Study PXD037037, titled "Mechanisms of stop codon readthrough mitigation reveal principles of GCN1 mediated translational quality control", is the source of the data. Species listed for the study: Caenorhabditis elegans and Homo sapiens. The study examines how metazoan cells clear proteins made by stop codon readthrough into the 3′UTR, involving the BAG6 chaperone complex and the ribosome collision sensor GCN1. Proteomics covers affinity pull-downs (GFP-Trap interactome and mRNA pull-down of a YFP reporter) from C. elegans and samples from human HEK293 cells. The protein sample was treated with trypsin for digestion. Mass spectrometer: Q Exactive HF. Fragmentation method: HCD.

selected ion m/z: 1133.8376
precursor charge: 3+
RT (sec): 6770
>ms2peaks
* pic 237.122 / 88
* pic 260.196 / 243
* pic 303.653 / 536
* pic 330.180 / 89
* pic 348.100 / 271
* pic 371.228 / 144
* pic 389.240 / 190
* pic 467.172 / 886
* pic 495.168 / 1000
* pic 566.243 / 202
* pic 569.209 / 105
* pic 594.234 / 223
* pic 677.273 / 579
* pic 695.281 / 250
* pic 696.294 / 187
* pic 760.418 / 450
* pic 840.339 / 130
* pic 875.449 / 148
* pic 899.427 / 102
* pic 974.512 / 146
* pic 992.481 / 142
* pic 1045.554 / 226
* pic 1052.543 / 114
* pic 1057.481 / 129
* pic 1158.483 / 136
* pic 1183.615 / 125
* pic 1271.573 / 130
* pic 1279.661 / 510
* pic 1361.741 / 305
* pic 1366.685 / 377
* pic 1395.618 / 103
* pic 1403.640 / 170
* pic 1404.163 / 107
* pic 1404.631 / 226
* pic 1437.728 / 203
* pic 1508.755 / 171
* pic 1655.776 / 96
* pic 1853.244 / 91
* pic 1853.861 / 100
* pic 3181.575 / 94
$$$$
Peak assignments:
y2: 260.196
y3: 389.240
y7: 760.418
y8: 875.449
y9: 974.512
y10: 1045.554
y12: 1279.661
y13: 1366.685
y14: 1437.728
y15: 1508.755
y16: 1655.776
y18++: 899.427
y20++: 992.481
y25++: 1271.573
y27++: 1403.640
b3: 348.100
b4: 495.168
b5: 594.234
b6: 695.281
b10: 1158.483
y3-H2O: 371.228
b6-H2O: 677.273
b7-H2O: 840.339
a4: 467.172
a5: 566.243
Candidates: {"C[Pyro-carbamidomethyl]FGFVTYSNVEEADAAM[Oxidation]AASPHAVDGNTVELK": 0.70}
Neutral mass: 3398.491 Da